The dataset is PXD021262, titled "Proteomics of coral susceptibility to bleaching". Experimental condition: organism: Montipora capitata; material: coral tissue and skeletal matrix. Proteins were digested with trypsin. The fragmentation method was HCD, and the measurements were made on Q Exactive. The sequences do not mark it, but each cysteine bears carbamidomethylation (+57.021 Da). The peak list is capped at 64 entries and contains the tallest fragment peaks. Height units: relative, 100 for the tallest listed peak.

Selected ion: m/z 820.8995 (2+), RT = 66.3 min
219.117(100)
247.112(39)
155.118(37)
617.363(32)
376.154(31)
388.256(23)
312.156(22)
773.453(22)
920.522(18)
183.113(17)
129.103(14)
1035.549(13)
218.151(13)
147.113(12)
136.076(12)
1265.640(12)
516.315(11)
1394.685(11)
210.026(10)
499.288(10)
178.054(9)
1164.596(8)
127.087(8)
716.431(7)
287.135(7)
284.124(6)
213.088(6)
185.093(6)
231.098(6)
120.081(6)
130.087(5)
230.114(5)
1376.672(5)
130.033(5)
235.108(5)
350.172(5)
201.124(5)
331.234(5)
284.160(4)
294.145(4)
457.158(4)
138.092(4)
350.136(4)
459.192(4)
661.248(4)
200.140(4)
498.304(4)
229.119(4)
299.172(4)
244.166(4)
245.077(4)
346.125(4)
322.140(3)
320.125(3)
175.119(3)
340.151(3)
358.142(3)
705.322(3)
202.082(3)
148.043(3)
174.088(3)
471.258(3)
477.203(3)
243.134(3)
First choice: M(+15.99)VETEDFGVTQGLAK
Match probability: 0.99
Other candidates: -
Elemental formula: C70H113N17O26S; Intensity explained: 75%; Cleavages seen: 13 of 14; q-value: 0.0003; Precursor neutral mass: 1639.784 Da; Order not fixed by the main ion series: M1-V2
Matched peaks: Imm-F (120.081), y1-H2O (129.103), y1-NH3 (130.087), y1 (147.113), b2-CH4SO (183.113), y2-H2O (200.140), y2-NH3 (201.124), internal ET-H2O (213.088), y2 (218.151), a2 (219.117), internal VE (229.119), internal TQ (230.114), internal ET (231.098), internal ED (245.077), b2 (247.112), internal TQG (287.135), internal QGL (299.172), b3-CH4SO (312.156), internal DFG (320.125), y3 (331.234), internal TED (346.125), b3-H2O (358.142), b3 (376.154), y4 (388.256), b4-H2O (459.192), b4 (477.203), y5-NH3 (499.288), y5 (516.315), y6 (617.363), y7 (716.431), y8 (773.453), y9 (920.522), y10 (1035.549), y11 (1164.596), y12 (1265.640), y13-H2O (1376.672), y13 (1394.685)